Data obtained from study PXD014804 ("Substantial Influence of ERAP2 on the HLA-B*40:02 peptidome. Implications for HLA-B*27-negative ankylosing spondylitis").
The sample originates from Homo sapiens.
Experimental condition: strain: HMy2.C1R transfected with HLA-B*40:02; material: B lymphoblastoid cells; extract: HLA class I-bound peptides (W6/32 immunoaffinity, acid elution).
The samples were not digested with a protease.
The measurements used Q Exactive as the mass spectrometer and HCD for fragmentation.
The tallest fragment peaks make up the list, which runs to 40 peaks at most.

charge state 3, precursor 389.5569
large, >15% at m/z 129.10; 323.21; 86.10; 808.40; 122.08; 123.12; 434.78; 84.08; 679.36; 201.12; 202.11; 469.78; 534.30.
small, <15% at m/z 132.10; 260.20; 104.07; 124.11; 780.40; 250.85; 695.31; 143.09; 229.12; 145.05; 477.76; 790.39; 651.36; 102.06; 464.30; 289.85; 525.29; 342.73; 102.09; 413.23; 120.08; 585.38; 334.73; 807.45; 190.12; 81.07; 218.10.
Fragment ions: 84.08 is immonium K-NH3, 86.10 is immonium L/I, 102.06 is immonium E, 120.08 is immonium F, 132.10 is y1+, 201.12 is a2+, 229.12 is b2+, 260.20 is y2+, 469.78 is y7++, 525.29 is y8-H2O++, 534.30 is y8++
Suggested sequence: VEFRDFLKI [confident]
PTMs: none
Formula: C56H87N13O14
Mass error: -0.6 ppm
Matched intensity: 27%
Bond coverage: 4 of 8
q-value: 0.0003
From protein: Serine/threonine-protein kinase 10 (STK10, O94804)
Species: Homo sapiens
Order not fixed by the main ion series: F3-L7